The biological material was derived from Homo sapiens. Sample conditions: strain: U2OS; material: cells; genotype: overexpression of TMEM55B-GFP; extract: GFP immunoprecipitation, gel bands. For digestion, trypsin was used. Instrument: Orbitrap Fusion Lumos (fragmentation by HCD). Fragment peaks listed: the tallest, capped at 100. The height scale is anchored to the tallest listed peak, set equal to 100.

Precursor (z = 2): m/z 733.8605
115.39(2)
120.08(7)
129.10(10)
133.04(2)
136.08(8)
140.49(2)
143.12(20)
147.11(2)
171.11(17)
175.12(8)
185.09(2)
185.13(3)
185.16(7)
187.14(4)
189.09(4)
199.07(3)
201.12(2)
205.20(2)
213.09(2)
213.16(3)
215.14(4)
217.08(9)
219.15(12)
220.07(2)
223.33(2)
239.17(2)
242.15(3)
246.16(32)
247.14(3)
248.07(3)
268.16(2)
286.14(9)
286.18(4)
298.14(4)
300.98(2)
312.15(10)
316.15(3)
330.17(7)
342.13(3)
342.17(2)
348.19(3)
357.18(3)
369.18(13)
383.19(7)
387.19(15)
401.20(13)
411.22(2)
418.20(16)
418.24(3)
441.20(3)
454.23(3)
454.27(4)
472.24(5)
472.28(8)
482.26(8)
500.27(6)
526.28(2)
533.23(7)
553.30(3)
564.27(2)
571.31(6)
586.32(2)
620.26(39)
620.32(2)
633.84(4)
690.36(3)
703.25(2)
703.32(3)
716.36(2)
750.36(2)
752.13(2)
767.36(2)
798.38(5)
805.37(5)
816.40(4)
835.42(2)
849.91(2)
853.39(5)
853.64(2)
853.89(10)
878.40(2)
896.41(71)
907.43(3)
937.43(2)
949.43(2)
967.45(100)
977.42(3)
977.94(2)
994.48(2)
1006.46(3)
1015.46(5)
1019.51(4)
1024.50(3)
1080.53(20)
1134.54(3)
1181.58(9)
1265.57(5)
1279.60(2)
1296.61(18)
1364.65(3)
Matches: {"AVDTLAYLSDGDAR": 0.99}
Molecular formula: C62H99N17O24
Calculated mass: 1465.7049 Da
Precursor error: +1.1 ppm
Explained intensity: 71%
Backbone bonds with an ion: 10 of 13
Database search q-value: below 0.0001
Protein match: ATPase WRNIP1 (WRNIP1, Q96S55)
Precursor neutral mass: 1465.706 Da
Residues whose order the peaks leave open: A1-V2, Y7-L8, G11-D12
Ions assigned:
m/z 136.08: immonium Y
m/z 143.12: a2
m/z 171.11: b2
m/z 175.12: y1
m/z 185.13: internal LA
m/z 187.14: internal TL-CO
m/z 189.09: internal DT-CO
m/z 199.07: internal DT-H2O
m/z 201.12: internal LS
m/z 215.14: internal TL
m/z 217.08: internal DT
m/z 246.16: y2
m/z 268.16: internal TLA-H2O
m/z 286.14: b3
m/z 286.18: internal TLA
m/z 298.14: internal VDT-H2O
m/z 312.15: internal DTL-H2O
m/z 316.15: internal VDT
m/z 330.17: internal DTL
m/z 348.19: internal LAY
m/z 369.18: b4-H2O
m/z 387.19: b4
m/z 401.20: internal DTLA
m/z 418.20: y4
m/z 472.28: a5
m/z 482.26: b5-H2O
m/z 500.27: b5
m/z 533.23: y5
m/z 553.30: b6-H2O
m/z 571.31: b6
m/z 620.26: y6
m/z 716.36: b7-H2O
m/z 878.40: y8-H2O
m/z 896.41: y8
m/z 949.43: y9-H2O
m/z 967.45: y9
m/z 1080.53: y10
m/z 1181.58: y11
m/z 1296.61: y12